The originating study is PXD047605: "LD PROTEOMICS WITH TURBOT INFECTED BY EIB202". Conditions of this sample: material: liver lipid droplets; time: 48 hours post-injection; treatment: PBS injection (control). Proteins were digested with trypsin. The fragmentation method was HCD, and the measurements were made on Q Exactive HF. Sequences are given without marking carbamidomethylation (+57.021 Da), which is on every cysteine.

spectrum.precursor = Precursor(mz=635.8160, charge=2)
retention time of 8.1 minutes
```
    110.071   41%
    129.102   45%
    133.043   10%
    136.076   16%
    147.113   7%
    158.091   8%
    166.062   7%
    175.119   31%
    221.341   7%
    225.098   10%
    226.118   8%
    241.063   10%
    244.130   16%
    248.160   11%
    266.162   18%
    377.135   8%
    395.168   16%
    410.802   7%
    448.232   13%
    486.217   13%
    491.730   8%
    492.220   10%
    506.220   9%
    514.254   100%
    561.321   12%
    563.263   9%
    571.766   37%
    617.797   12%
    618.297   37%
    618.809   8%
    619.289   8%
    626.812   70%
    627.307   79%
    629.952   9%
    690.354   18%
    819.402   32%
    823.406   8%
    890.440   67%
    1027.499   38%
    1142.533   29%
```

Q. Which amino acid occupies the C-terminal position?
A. Arginine (R).

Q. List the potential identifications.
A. KN(+0.98)HAEELAAMR, 99%

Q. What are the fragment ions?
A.
175.119 → y(1)
448.232 → y(4)
561.321 → y(5)
690.354 → y(6)
819.402 → y(7)
890.440 → y(8)
1027.499 → y(9)
514.254 → y(9)²⁺
1142.533 → y(10)
571.766 → y(10)²⁺
244.130 → b(2)
823.406 → b(7)
158.091 → y(1)-NH3
226.118 → b(2)-H2O
563.263 → b(5)-H2O
626.812 → p-H2O²⁺
627.307 → p-NH3²⁺
110.071 → immonium H

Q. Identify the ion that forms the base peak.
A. m/z 514.254: y(9)²⁺, the last 9 residues (HAEELAAMR), charge 2+.

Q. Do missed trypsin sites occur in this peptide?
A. 1, on the C-terminal side of K1.

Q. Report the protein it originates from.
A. Putative keratin type I cytoskeletal 14-like (SMAX5B_001895, A0A2U9BRX5), residues 571 to 581; number of other genes with the same peptide: 4.

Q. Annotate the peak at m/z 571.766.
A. m/z 571.766 is identified as y(10)²⁺, representing the last 10 residues (NHAEELAAMR), charge 2+.